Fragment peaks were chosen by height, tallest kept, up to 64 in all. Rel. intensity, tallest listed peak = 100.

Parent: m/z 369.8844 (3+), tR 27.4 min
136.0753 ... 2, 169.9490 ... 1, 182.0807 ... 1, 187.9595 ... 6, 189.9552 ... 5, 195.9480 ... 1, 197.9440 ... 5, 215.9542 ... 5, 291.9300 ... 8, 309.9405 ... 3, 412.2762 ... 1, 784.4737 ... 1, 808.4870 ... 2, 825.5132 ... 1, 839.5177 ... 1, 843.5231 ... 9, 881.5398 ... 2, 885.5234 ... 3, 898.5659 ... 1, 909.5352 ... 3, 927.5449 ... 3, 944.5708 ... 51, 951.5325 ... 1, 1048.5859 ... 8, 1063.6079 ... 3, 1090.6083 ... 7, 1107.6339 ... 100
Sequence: RVRGSIRTY
Est. probability: 90%
Competing matches: none
Modifications: none | Theoretical neutral mass: 1106.6309 Da | Intensity explained: 47% | Cleavages seen: 4 of 8 | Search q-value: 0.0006 | Protein match: CST complex subunit STN1 (STN1, Q9H668)
Fragment assignments:
  136.0753 Imm-Y
  182.0807 y(1)
  412.2762 b(3)
  808.4870 b(7)-NH3
  825.5132 b(7)
  909.5352 b(8)-NH3
  951.5325 y(8)
  1107.6339 precursor

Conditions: The study covers Homo sapiens and Human immunodeficiency virus 1. Experimental condition: strain: CD4.221-C*12:02; material: B lymphoblastoid cells; treatment: HIV-1 NL4-3 infection; genotype: virus wild type; time: 3 days post infection; extract: HLA class I peptides (W6/32 immunoprecipitation); fraction: odd fraction pool. These peptides were analyzed without prior protease digestion. Instrument: Q Exactive HF.